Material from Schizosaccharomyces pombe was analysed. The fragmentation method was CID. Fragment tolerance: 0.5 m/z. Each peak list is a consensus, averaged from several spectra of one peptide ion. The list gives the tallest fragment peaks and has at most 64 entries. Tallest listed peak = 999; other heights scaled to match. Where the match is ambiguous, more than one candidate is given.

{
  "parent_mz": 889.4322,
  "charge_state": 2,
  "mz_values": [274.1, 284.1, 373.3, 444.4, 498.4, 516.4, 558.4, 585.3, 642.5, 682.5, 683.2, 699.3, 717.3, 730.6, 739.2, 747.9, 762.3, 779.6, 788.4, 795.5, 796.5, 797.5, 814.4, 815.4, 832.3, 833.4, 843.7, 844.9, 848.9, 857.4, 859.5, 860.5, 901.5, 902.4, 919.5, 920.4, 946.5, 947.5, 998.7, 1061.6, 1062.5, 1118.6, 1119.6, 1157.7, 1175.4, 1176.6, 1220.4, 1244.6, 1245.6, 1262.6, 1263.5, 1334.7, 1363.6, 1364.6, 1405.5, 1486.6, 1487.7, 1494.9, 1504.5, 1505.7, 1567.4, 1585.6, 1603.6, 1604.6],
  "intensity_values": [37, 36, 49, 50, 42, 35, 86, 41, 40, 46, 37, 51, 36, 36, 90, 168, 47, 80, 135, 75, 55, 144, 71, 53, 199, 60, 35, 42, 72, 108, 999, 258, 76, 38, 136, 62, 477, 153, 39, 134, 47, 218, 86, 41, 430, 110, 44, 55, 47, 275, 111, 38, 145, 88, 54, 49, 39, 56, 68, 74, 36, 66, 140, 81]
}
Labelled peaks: 274.1 y2, 373.3 y3, 444.4 y4, 558.4 y5, 762.3 y7, 859.5 y8, 946.5 y9, 1061.6 y10, 1118.6 y11, 1175.4 y12, 1262.6 y13, 1363.6 y14, 682.5 y14^2, 747.9 y15^2, 797.5 y16^2, 284.1 b3, 516.4 b5, 717.3 b8, 832.3 b9, 919.5 b10, 1220.4 b13, 1334.7 b14, 1405.5 b15, 1504.5 b16, 1603.6 b17, 1157.7 y12-18, 1244.6 y13-18, 788.4 y16-18^2, 498.4 b5-18, 585.3 b6-18, 642.5 b7-18, 699.3 b8-18, 814.4 b9-18, 901.5 b10-18, 1486.6 b16-18, 833.4 b9+i, 860.5 y8+i, 902.4 b10-18+i, 920.4 b10+i, 947.5 y9+i, 1062.5 y10+i, 1119.6 y11+i, 1176.6 y12+i, 1263.5 y13+i, 1364.6 y14+i, 1505.7 b16+i, 1604.6 b17+i
Top candidate: IAVMTSGGDSPGM[Oxidation]NAVVR
Chance of being right: 99%
Formula: C72H124N22O26S2
Monoisotopic mass: 1776.8499 Da
Bonds covered: 15 of 17
Protein match: ATP-dependent 6-phosphofructokinase (pfk1, O42938)
Residues: 197-214
Order not fixed by the main ion series: I1-A2, G12-M13